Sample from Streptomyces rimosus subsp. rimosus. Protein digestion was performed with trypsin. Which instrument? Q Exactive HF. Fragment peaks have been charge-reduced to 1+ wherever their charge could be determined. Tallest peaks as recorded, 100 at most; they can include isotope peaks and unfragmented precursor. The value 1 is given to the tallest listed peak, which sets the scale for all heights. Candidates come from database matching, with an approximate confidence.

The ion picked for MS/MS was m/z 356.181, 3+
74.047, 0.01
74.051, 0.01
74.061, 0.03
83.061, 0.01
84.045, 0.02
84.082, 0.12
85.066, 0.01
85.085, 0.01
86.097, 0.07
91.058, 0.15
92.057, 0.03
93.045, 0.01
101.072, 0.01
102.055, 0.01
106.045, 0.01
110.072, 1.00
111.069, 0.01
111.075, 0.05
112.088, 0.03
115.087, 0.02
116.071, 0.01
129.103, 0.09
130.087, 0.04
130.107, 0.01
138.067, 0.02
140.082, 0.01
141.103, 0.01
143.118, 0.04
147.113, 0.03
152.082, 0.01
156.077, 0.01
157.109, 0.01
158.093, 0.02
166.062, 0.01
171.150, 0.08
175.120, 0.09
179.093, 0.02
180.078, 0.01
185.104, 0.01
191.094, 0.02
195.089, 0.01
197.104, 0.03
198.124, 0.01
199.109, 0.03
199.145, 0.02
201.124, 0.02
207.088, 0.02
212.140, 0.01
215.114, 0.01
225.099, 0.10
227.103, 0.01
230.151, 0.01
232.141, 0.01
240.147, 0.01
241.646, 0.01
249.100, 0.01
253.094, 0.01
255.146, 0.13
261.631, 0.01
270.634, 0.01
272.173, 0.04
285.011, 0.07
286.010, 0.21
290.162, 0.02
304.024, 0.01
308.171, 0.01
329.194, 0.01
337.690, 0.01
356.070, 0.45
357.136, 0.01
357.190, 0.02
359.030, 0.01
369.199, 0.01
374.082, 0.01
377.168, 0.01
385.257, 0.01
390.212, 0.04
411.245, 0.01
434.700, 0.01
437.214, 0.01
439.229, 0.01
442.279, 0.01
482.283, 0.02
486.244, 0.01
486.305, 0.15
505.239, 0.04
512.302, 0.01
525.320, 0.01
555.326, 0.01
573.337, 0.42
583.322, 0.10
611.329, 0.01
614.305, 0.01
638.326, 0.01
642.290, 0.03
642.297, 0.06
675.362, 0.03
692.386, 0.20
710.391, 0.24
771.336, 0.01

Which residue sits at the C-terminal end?
Residue: arginine (R).

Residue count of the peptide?
Length: 10 residues.

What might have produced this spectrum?
VVPEHDGTGR
Chance of being right: 99%
Lower-ranked matches: nothing close

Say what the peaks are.
74.06 [immonium T], 84.05 [immonium E-H2O], 102.06 [immonium E], 110.07 [immonium H], 111.08 [immonium H isotope], 112.09 [immonium R-NH3], 157.11 [y1-H2O], 158.09 [y1-NH3], 171.15 [a2], 175.12 [y1], 199.15 [b2], 215.11 [y2-NH3], 232.14 [y2], 377.17 [y7-H2O^2], 390.21 [y4], 434.70 [y8^2], 505.24 [y5], 642.30 [y6], 771.34 [y7]

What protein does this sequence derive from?
N-acetylmuramoyl-L-alanine amidase (SRIMR7_25030, A0ABY3Z628), residues 162 to 171.

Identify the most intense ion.
The signal at m/z 110.072 corresponds to immonium H, namely the immonium ion of histidine.

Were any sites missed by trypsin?
None were missed.